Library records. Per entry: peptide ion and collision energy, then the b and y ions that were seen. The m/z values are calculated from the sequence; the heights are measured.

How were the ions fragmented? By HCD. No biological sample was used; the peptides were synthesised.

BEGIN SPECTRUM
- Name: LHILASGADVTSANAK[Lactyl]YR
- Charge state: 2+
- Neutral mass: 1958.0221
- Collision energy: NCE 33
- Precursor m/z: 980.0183
m/z | интенсивность | отнесение
175.119 | 0.09 | y1
251.150 | 1.00 | b2
364.234 | 0.71 | b3
477.318 | 0.10 | b4
548.355 | 0.08 | b5
881.448 | 0.04 | y7
923.476 | 0.05 | y17^2+
982.495 | 0.11 | y8
1081.564 | 0.14 | y9
1196.591 | 0.11 | y10
1267.628 | 0.08 | y11
1324.649 | 0.24 | y12
1411.681 | 0.39 | y13
1482.718 | 0.29 | y14
1595.802 | 0.28 | y15
1708.886 | 0.20 | y16
END SPECTRUM

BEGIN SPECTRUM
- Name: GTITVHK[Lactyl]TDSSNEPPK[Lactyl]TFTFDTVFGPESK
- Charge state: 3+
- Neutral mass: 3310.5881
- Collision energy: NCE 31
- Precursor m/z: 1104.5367
m/z | интенсивность | отнесение
147.113 | 0.12 | y1
234.145 | 0.03 | y2
363.187 | 0.01 | y3
373.208 | 0.08 | b4
382.203 | 0.04 | y7^2+
460.240 | 0.08 | y4
517.262 | 0.26 | y5
600.299 | 0.01 | b11^2+
609.336 | 0.05 | b6
664.330 | 0.22 | y6
721.842 | 0.10 | b13^2+
763.398 | 0.05 | y7
809.452 | 0.08 | b7
864.446 | 0.04 | y8
886.941 | 0.01 | y15^2+
918.952 | 0.03 | b16^2+
935.467 | 1.00 | y16^2+
969.476 | 0.02 | b17^2+
979.473 | 0.04 | y9
1025.526 | 0.03 | b9
1093.534 | 0.02 | b19^2+
1100.526 | 0.02 | y19^2+
1199.590 | 0.04 | b11
1201.555 | 0.01 | y21^2+
1224.582 | 0.01 | b21^2+
1227.589 | 0.05 | y11
1313.633 | 0.13 | b12
1374.658 | 0.12 | y12
1420.667 | 0.01 | y24^2+
1426.685 | 0.02 | b25^2+
1442.676 | 0.36 | b13
1470.201 | 0.01 | y25^2+
1475.705 | 0.10 | y13
1636.781 | 0.01 | b15
1675.821 | 0.04 | y14
1772.874 | 0.09 | y15
1869.927 | 0.01 | y16
1998.969 | 0.01 | y17
END SPECTRUM

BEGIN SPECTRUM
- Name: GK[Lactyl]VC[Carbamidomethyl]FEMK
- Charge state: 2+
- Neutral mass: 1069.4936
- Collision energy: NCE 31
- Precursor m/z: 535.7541
m/z | интенсивность | отнесение
147.113 | 0.26 | y1
258.145 | 1.00 | b2
278.153 | 0.30 | y2
357.213 | 0.11 | b3
407.196 | 0.21 | y3
517.244 | 0.01 | b4
554.264 | 0.22 | y4
664.312 | 0.01 | b5
714.295 | 0.01 | y5
793.355 | 0.01 | b6
924.395 | 0.01 | b7
END SPECTRUM

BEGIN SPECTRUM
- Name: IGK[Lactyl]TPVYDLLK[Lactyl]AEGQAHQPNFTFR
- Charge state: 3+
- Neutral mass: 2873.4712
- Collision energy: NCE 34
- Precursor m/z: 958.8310
m/z | интенсивность | отнесение
171.113 | 0.08 | b2
175.119 | 0.36 | y1
322.187 | 0.11 | y2
371.229 | 0.82 | b3
423.235 | 0.13 | y3
472.277 | 0.18 | b4
570.303 | 0.07 | y4
716.342 | 0.12 | y12^2+
751.860 | 0.07 | y13^2+
781.399 | 1.00 | y6
851.918 | 0.10 | y14^2+
908.460 | 0.07 | y15^2+
909.458 | 0.35 | y7
965.003 | 0.06 | y16^2+
1046.517 | 0.30 | y8
1117.554 | 0.22 | y9
1153.582 | 0.08 | y19^2+
1202.108 | 0.24 | y20^2+
1245.612 | 0.09 | y10
1252.632 | 0.14 | y21^2+
1302.634 | 0.33 | y11
1352.690 | 0.07 | y22^2+
1431.676 | 0.26 | y12
1502.714 | 0.38 | y13
1702.830 | 0.20 | y14
END SPECTRUM

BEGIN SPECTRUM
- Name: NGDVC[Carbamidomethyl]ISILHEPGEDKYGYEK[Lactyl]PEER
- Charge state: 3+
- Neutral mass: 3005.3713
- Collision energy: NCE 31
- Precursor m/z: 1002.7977
m/z | интенсивность | отнесение
172.072 | 0.80 | b2
175.119 | 1.00 | y1
287.099 | 0.93 | b3
304.162 | 0.28 | y2
386.167 | 0.05 | b4
430.211 | 0.24 | y6^2+
530.257 | 0.47 | y4
668.322 | 0.08 | b12^2+
685.833 | 0.19 | y10^2+
730.373 | 0.07 | y5
743.346 | 0.15 | y11^2+
859.416 | 0.76 | y6
882.915 | 0.17 | b16^2+
884.905 | 0.94 | y14^2+
949.426 | 0.27 | y15^2+
1074.489 | 0.16 | b19^2+
1074.498 | 0.55 | y17^2+
1131.040 | 0.33 | y18^2+
1174.556 | 0.20 | y19^2+
1231.098 | 0.32 | y20^2+
1352.116 | 0.10 | b23^2+
1446.672 | 0.14 | y24^2+
1671.750 | 0.09 | y13
1768.802 | 0.33 | y14
END SPECTRUM

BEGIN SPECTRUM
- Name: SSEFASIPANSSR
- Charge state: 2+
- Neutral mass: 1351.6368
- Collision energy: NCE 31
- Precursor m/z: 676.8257
m/z | интенсивность | отнесение
175.071 | 0.05 | b2
175.119 | 0.23 | y1
304.114 | 0.21 | b3
316.162 | 0.02 | y6^2+
349.183 | 0.02 | y3
416.220 | 0.01 | y8^2+
534.263 | 0.04 | y5
609.251 | 0.03 | b6
631.316 | 1.00 | y6
722.336 | 0.01 | b7
744.400 | 0.13 | y7
819.388 | 0.01 | b8
831.432 | 0.47 | y8
890.425 | 0.01 | b9
902.469 | 0.28 | y9
1004.468 | 0.01 | b10
1049.537 | 0.08 | y10
1265.612 | 0.01 | y12
END SPECTRUM